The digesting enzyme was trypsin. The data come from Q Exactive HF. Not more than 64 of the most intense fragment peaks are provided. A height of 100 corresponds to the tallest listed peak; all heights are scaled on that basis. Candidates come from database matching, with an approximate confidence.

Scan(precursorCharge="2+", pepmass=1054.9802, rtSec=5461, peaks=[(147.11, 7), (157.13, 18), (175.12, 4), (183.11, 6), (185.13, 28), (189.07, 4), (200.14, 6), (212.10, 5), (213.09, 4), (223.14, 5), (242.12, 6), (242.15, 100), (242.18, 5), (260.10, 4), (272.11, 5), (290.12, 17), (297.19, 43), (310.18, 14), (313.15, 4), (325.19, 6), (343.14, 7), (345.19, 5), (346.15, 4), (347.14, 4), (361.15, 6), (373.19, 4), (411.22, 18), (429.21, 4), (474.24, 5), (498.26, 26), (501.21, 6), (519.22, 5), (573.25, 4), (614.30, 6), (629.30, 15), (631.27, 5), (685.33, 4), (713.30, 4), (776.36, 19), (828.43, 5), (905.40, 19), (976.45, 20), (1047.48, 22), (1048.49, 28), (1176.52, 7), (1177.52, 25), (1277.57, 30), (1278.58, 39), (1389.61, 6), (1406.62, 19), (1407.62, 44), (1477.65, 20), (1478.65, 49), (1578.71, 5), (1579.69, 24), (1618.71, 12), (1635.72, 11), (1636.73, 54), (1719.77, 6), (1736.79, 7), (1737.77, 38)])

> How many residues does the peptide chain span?
Peptide length = 20 residues.

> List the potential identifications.
LAGMTGTAETEAAEFMSTYK
Confidence in the match: secure, 99%

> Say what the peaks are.
147.11	y1
157.13	a2
185.13	b2
189.07	int. GM
242.15	b3
272.11	int. GMT-H2O
290.12	int. GMT
310.18	y2
345.19	a4
347.14	int. GMTG
361.15	int. AGMT
373.19	b4
411.22	y3
474.24	b5
498.26	y4
614.30	b7-H2O
629.30	y5
685.33	b8-H2O
776.36	y6
905.40	y7
976.45	y8
1047.48	y9
1048.49	y9 M+1
1176.52	y10
1277.57	y11
1278.58	y11 M+1
1406.62	y12
1477.65	y13
1578.71	y14
1618.71	y15-NH3
1635.72	y15
1736.79	y16

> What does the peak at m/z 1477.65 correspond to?
The peak at m/z 1477.65 belongs to y13, i.e. the last 13 residues (AETEAAEFMSTYK), charge 1+.

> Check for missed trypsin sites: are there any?
No.

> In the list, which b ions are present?
b2, b3, b4 and b5.

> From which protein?
Protein translocase subunit SecA (secA, A0A147F6V5, Microbacterium testaceum), residues 369 to 388; it is shared, with other genes numbering 1.